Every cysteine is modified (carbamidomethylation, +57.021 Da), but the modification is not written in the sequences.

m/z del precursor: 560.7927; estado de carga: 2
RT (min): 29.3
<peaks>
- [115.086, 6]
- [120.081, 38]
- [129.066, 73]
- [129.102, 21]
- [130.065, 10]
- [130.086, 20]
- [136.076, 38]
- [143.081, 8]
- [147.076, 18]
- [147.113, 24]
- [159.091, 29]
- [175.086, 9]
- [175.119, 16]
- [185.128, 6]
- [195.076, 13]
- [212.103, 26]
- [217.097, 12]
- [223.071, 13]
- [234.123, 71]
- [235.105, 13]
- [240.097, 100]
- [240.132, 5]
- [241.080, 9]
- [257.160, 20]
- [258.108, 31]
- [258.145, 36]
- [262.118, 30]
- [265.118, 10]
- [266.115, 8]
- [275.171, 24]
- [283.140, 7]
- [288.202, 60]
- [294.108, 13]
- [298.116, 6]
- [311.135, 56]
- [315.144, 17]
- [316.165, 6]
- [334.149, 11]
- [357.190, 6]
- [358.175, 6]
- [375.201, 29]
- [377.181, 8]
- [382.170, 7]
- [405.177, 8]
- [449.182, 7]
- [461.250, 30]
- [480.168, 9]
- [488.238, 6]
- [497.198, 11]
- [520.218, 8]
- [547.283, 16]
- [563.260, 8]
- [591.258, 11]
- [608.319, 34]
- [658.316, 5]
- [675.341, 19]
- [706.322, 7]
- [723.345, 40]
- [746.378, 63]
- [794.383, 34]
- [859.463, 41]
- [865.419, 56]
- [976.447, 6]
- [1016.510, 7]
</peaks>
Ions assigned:
F immonium	120.081
y1	175.119
a2	234.123
b2	262.118
y2	288.202
b3-18	357.190
b3-17	358.175
b3	375.201
y5	547.283
y6-17	658.316
y6	675.341
y7	746.378
y8	859.463
Best candidate: NFLAQSGDIR (high)
Elemental formula: C48H77N15O16; Monoisotopic mass: 1119.5673 Da; Precursor error: +3.2 ppm; Matched intensity: 29%; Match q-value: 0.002; Neutral mass: 1119.571 Da

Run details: The protein sample was treated with trypsin for digestion. Data were collected with HCD fragmentation on Q Exactive.